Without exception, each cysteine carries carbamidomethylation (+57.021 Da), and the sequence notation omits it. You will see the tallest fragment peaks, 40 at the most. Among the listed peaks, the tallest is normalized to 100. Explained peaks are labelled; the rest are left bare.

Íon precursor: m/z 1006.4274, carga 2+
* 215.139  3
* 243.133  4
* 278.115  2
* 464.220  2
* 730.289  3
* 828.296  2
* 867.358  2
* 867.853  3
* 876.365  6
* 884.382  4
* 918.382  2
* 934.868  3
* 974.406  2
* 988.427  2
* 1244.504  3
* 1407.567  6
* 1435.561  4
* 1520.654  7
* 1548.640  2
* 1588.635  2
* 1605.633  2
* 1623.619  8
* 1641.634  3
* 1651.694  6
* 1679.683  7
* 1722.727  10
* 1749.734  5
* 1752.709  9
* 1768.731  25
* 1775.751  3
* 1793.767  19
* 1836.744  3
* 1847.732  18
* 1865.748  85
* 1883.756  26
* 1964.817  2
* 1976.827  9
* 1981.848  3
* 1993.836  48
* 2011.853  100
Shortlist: unknown
Neutral mass: 2010.840 Da

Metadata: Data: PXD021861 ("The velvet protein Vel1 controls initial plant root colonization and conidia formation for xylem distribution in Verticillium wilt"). The material is from Verticillium dahliae JR2. Experimental condition: strain: JR2; material: mycelium; medium: potato dextrose medium; time: 72 h growth; extract: GFP-Trap affinity pull-down. Proteolysis was carried out with trypsin. Run on Q Exactive HF. Note that fragments of known charge are reported as if singly charged.